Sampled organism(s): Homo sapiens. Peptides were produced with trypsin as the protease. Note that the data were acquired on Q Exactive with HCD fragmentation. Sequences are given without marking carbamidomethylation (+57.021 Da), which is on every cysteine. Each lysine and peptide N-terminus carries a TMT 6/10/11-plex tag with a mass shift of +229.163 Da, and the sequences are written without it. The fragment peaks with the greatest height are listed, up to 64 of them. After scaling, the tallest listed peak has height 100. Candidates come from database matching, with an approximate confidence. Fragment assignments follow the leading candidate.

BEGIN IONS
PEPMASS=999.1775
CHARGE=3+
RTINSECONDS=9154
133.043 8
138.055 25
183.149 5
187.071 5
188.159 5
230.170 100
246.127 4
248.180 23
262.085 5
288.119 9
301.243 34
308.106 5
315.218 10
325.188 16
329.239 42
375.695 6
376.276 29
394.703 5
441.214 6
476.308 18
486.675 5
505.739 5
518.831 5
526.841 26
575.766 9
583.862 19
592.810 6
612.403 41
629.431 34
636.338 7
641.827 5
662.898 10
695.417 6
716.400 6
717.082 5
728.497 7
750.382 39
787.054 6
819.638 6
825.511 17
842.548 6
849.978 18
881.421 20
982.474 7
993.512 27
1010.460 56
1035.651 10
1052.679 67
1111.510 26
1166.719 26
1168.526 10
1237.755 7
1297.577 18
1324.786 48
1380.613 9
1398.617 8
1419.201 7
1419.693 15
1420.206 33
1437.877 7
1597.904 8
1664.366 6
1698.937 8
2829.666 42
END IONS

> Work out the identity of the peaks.
230.170: tag ion, 1052.679: y7+, 1010.460: b6+, 1324.786: y10+, 329.239: b1+, 612.403: y3-NH3+, 750.382: b4+, 301.243: a1+, 629.431: y3+, 376.276: y1+, 993.512: prec-NH3+++, 1166.719: y8+, 526.841: y7++, 1111.510: b7+, 881.421: b5+, 583.862: y8++, 476.308: b2+, 1297.577: b9+, 849.978: y13++, 825.511: y5-NH3+, 325.188: NPL internal, 662.898: y10++, 1035.651: y7-NH3+, 1168.526: b8+, 315.218: y3++, 288.119: ETG internal, 1380.613: b10-H2O+, 1698.937: y13+, 133.043: immonium C(cam), 1597.904: y12+, 1398.617: b10+, 728.497: y4+, 1437.877: y11+, 636.338: b3+, 982.474: a6+, 1237.755: y9+, 842.548: y5+, 308.106: FC internal, 187.071: GE internal, 262.085: TC internal

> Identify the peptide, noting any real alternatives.
1. VFCNMETGETCISANPLNVPRK (0.99)

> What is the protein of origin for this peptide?
Collagen alpha-1(III) chain (COL3A1, P02461), residues 1292 to 1313.

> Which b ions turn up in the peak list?
b1, b2, b3, b4, b5, b6, b7, b8, b9 and b10.

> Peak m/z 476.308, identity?
m/z 476.308: b2+, the first 2 residues (VF), charge 1+.

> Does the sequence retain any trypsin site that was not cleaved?
Missed cleavage count: 1; located after R21.